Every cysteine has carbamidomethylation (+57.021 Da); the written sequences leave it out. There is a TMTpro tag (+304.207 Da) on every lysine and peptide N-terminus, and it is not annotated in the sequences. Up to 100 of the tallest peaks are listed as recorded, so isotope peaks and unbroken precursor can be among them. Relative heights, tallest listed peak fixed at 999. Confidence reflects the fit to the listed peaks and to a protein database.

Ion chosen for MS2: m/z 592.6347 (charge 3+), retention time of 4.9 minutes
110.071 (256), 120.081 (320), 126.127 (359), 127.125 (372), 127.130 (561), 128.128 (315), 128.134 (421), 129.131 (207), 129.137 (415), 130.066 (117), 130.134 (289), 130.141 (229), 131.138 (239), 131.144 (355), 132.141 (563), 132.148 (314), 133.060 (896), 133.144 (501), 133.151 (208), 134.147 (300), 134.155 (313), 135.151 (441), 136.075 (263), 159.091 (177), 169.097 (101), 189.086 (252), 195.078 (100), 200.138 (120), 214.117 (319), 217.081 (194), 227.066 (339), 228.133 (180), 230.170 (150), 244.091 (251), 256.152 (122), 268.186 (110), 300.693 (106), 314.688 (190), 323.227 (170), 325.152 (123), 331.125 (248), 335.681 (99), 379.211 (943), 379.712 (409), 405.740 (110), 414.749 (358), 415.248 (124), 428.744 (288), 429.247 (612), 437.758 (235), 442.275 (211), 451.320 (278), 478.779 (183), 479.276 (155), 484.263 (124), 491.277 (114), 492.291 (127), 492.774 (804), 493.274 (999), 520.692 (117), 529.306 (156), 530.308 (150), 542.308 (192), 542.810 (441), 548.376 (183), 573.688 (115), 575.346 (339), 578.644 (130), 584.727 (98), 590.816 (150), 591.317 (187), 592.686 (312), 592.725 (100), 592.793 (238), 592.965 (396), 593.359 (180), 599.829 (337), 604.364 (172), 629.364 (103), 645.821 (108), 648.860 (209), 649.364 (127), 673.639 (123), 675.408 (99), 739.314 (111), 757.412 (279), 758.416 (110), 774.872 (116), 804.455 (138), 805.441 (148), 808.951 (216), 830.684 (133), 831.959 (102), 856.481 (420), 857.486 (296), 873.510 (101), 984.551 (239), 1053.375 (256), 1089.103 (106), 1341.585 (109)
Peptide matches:
#1 HSVEVQVNVMSEN (firm)
Modified residues: only the fixed ones
Formula: C68[13C]7H123N19[15N]2O26S
Calculated mass: 1774.8844 Da
Error: -1.2 ppm
Cleavages seen: 8 of 12
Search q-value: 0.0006
Organism: Homo sapiens
Termini: one end was not made by the enzyme
Order not shown by the fragments: N8-V9, M10-N13
Ions assigned: 442.275 (b(1)), 529.306 (b(2)), 314.688 (b(3)^2), 757.412 (b(4)), 379.211 (b(4)^2), 856.481 (b(5)), 428.744 (b(5)^2), 984.551 (b(6)), 492.774 (b(6)^2), 542.308 (b(7)^2), 648.860 (b(9)^2), 244.091 (y(2)-18), 331.125 (y(3)-18), 256.152 (b(2)-18^2), 484.263 (b(6)-17^2), 590.816 (b(8)-17^2), 110.071 (imm. H), 126.127 (reporter ion), 127.125 (reporter ion), 127.130 (reporter ion), 128.128 (reporter ion), 128.134 (reporter ion), 129.131 (reporter ion), 129.137 (reporter ion), 130.134 (reporter ion), 130.141 (reporter ion), 131.138 (reporter ion), 131.144 (reporter ion), 132.141 (reporter ion), 132.148 (reporter ion), 133.144 (reporter ion), 133.151 (reporter ion), 134.147 (reporter ion), 134.155 (reporter ion), 135.151 (reporter ion), 379.712 (b(4)^2 M+1), 493.274 (b(6)^2 M+1), 591.317 (b(8)-17^2 M+1), 649.364 (b(9)^2 M+1), 758.416 (b(4) M+1), 857.486 (b(5) M+1)

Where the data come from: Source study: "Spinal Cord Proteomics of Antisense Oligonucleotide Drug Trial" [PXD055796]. The sample was obtained from Homo sapiens. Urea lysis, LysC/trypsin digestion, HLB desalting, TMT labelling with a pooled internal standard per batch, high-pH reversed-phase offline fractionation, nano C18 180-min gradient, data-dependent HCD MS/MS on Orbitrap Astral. Experimental condition: run type: fraction series; material: spinal cord tissue; extract: high-pH reversed-phase peptide fraction; fraction: 54. Proteins were proteolysed with trypsin. The instrument in this experiment was Orbitrap Astral; ions were fragmented by HCD.